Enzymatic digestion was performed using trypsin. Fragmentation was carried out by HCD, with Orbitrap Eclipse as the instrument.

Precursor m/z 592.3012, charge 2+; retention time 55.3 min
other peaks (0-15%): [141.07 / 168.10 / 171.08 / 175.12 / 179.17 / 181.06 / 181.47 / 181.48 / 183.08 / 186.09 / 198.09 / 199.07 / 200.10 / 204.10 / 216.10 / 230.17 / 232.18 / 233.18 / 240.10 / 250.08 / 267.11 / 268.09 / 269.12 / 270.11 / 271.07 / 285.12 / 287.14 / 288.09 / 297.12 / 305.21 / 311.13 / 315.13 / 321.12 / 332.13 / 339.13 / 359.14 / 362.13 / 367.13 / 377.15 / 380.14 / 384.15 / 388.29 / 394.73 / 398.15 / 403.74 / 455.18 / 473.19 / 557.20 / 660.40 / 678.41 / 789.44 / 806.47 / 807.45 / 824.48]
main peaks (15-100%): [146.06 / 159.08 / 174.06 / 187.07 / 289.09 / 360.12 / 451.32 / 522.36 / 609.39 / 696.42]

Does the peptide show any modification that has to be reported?
Yes. What should be reported: acetylation on the N-terminus and a TMTpro tag on K8.

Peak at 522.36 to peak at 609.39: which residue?
Taking the difference yields 87.03, in agreement with serine (S), residue mass 87.03.

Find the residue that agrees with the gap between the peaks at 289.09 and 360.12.
The gap amounts to 71.03; the matching residue is alanine (A) at residue mass 71.04.

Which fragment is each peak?
- 451.32: y1+
- 522.36: y2+
- 609.39: y3+
- 696.42: y4+
- 824.48: y5+
- 174.06: b1+
- 289.09: b2+
- 360.12: b3+
- 678.41: y4-H2O+
- 806.47: y5-H2O+
- 807.45: y5-NH3+
- 403.74: y5-H2O++
- 271.07: b2-H2O+
- 557.20: b5-H2O+
- 146.06: a1+
- 332.13: a3+
- 141.07: int(SA-H2O)
- 159.08: int(SA)
- 187.07: int(DA)
- 198.09: int(QS-H2O)
- 200.10: int(AQ)
- 216.10: int(QS)
- 269.12: int(AQS-H2O)
- 287.14: int(AQS)
- 315.13: int(DAQ)
- 305.21: intact tag

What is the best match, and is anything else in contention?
{"[Acetyl]-MDAQSSAK[TMTpro]": 0.99}

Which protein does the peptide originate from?
Choline-phosphate cytidylyltransferase A (Pcyt1a, P49586, Mus musculus), residues 1 to 8.

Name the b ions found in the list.
b1, b2 and b3.